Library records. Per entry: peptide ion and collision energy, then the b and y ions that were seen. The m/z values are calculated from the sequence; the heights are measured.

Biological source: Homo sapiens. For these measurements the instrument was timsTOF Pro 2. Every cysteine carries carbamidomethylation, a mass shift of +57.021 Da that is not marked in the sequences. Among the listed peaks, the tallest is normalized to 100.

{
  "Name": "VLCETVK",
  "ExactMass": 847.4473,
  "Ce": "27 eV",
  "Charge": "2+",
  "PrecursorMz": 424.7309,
  "data": [[347.229,23,"y(3)"],[476.271,17,"y(4)"],[603.281,43,"b(5)"],[636.302,100,"y(5)"],[749.386,20,"y(6)"]]
}

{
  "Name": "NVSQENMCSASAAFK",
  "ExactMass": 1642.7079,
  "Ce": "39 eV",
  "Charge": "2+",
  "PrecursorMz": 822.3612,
  "data": [[294.181,46,"y(2)"],[365.218,52,"y(3)"],[429.209,34,"b(4)"],[523.287,60,"y(5)"],[558.252,82,"b(5)"],[594.325,43,"y(6)"],[672.295,47,"b(6)"],[681.357,100,"y(7)"],[803.335,14,"b(7)"],[841.387,26,"y(8)"],[972.428,35,"y(9)"],[1050.398,28,"b(9)"],[1086.471,53,"y(10)"],[1208.467,29,"b(11)"],[1215.513,19,"y(11)"],[1430.604,22,"y(13)"]]
}

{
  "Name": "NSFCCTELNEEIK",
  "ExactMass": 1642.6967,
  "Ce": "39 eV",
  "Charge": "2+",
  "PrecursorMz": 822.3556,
  "data": [[202.082,40,"b(2)"],[260.197,36,"y(2)"],[349.151,100,"b(3)"],[389.239,57,"y(3)"],[509.181,75,"b(4)"],[518.282,60,"y(4)"],[632.325,88,"y(5)"],[669.212,46,"b(5)"],[745.409,76,"y(6)"],[770.260,47,"b(6)"],[874.452,99,"y(7)"],[899.302,20,"b(7)"],[975.499,48,"y(8)"],[1012.386,31,"b(8)"],[1126.429,20,"b(9)"],[1135.530,71,"y(9)"],[1255.472,16,"b(10)"],[1295.561,24,"y(10)"],[1384.514,3,"b(11)"],[1442.629,36,"y(11)"],[1497.599,17,"b(12)"]]
}

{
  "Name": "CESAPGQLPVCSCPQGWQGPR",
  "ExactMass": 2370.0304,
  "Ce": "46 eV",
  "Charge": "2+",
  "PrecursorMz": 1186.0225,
  "data": [[329.193,80,"y(3)"],[448.150,94,"b(4)"],[730.282,54,"b(7)"],[843.367,100,"b(8)"],[925.464,20,"y(8)"],[1199.518,18,"b(11)"]]
}

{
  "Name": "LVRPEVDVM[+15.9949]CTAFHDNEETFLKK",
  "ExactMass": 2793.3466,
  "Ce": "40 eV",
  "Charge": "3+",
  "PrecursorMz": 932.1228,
  "data": [[630.815,7,"y(10)^2"],[636.408,87,"y(5)"],[694.425,37,"b(6)"],[704.349,75,"y(11)^2"],[790.391,97,"y(13)^2"],[809.452,79,"b(7)"],[894.493,64,"y(7)"],[908.520,45,"b(8)"],[993.458,100,"y(16)^2"],[1008.536,66,"y(8)"],[1055.555,38,"b(9)"],[1079.980,77,"b(18)^2"],[1123.563,42,"y(9)"],[1204.038,70,"b(20)^2"],[1213.554,85,"y(20)^2"],[1215.586,17,"b(10)"],[1478.727,34,"y(12)"]]
}